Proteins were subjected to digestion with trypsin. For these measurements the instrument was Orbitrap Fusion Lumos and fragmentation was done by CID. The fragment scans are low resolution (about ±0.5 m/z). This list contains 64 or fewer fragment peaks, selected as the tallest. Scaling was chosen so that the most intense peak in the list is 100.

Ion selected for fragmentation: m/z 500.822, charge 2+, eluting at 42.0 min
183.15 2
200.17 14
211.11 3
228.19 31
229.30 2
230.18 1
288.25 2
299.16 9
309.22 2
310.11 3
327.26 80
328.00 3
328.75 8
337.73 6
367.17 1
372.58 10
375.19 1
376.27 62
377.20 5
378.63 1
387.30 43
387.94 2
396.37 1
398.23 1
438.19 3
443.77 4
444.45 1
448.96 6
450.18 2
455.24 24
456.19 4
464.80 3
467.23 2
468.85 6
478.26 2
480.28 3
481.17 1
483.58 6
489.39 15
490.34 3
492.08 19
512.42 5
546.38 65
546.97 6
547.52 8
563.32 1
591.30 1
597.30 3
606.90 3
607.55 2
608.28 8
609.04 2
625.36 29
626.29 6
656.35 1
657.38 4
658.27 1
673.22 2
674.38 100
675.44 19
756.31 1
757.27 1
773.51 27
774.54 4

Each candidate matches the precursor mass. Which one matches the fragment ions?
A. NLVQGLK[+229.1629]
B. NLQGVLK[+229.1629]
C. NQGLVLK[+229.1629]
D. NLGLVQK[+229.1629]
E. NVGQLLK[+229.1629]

Option: A; peptide: NLVQGLK[+229.1629]. Matched fragment ions of the b and y series: 13 for A, 8 for B, 5 for C, 7 for D and 5 for E.

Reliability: 0.99
Assignments:
* 200.17 = a2
* 211.11 = b2-NH3
* 228.19 = b2
* 299.16 = a3
* 310.11 = b3-NH3
* 327.26 = b3
* 337.73 = y4++
* 376.27 = y1
* 377.20 = y1 isotope
* 387.30 = y5++
* 438.19 = b4-NH3
* 443.77 = y6++
* 455.24 = b4
* 456.19 = b4 isotope
* 489.39 = y2
* 490.34 = y2 isotope
* 492.08 = prec-H2O++
* 512.42 = b5
* 546.38 = y3
* 608.28 = b6-NH3
* 625.36 = b6
* 626.29 = b6 isotope
* 657.38 = y4-NH3
* 658.27 = y4-NH3 isotope
* 674.38 = y4
* 675.44 = y4 isotope
* 773.51 = y5
* 774.54 = y5 isotope